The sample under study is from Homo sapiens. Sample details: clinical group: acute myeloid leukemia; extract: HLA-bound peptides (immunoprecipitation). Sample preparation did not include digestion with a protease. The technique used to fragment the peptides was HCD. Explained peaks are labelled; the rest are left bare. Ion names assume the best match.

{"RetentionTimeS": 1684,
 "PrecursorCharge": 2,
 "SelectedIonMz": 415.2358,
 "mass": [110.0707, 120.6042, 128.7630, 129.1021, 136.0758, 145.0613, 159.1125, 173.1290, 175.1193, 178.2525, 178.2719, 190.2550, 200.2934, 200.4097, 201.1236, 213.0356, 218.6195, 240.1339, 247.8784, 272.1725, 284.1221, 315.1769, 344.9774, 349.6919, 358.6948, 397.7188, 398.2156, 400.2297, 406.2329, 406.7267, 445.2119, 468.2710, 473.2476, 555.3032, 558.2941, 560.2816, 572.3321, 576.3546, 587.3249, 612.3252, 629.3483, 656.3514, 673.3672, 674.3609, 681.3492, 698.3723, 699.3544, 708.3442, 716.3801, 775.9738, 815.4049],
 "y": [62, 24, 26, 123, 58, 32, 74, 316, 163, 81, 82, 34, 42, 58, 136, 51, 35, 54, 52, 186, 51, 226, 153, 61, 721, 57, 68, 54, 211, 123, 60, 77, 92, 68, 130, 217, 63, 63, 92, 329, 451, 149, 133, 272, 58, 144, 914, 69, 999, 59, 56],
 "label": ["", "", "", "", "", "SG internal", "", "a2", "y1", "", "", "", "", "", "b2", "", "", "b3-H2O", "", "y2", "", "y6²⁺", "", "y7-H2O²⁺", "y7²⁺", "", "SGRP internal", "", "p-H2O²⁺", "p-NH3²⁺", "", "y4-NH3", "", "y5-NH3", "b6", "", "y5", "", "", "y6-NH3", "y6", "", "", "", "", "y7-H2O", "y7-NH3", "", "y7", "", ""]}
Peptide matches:
1) ISGSGRPR: 0.99
Modifications: none
Elemental formula: C33H60N14O11
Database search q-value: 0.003
Organism: Homo sapiens
Neutral mass: 828.457 Da